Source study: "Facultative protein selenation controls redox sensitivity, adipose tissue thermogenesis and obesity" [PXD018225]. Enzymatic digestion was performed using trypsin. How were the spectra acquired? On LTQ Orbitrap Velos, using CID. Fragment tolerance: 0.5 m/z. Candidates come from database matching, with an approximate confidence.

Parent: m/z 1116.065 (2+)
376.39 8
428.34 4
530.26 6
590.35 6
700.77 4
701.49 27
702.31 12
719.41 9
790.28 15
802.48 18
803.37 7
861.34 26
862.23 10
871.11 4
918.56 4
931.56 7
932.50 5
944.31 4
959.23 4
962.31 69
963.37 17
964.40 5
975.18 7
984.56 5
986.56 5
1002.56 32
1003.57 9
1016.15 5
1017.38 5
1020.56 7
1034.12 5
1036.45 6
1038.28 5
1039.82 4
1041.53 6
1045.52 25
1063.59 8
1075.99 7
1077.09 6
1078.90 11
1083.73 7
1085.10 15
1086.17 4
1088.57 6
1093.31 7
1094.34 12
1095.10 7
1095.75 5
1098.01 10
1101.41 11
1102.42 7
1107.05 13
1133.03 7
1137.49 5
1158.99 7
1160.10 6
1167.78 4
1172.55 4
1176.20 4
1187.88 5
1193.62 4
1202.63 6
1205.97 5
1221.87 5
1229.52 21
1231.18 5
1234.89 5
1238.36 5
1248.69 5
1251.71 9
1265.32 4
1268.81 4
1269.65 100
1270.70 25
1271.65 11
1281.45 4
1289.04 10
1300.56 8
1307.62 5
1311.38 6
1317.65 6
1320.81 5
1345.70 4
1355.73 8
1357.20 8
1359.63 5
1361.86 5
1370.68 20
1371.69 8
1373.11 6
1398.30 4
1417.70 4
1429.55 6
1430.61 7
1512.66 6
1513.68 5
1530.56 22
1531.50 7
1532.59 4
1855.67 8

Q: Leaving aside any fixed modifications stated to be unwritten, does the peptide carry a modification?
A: Yes - acetylation on the N-terminus and a TMT 6/10/11-plex tag on K18.

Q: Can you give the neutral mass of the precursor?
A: Mass (neutral) 2230.115 Da, computed as (m/z − 1.00728) × 2.

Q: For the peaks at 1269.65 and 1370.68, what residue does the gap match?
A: Subtraction gives 101.03, which matches the residue mass of threonine (T) (101.05).

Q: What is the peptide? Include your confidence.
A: (ac)-MTEWEAATPAVAETPDIK(tmt), probability 0.99

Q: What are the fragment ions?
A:
376.39  y1
590.35  b4
701.49  y4
702.31  y4 13C
719.41  b5
790.28  b6
802.48  y5
803.37  y5 13C
861.34  b7
862.23  b7 13C
931.56  y6
932.50  y6 13C
944.31  b8-18
962.31  b8
963.37  b8 13C
984.56  y7-18
1002.56  y7
1003.57  y7 13C
1107.05  precursor-18^2+
1172.55  y9
1229.52  b11
1251.71  y10-18
1269.65  y10
1270.70  y10 13C
1300.56  b12
1370.68  y11
1371.69  y11 13C
1429.55  b13
1430.61  b13 13C
1512.66  b14-18
1513.68  b14-18 13C
1530.56  b14
1531.50  b14 13C
1855.67  b17

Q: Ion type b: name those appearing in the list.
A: b4, b5, b6, b7, b8, b11, b12, b13, b14 and b17.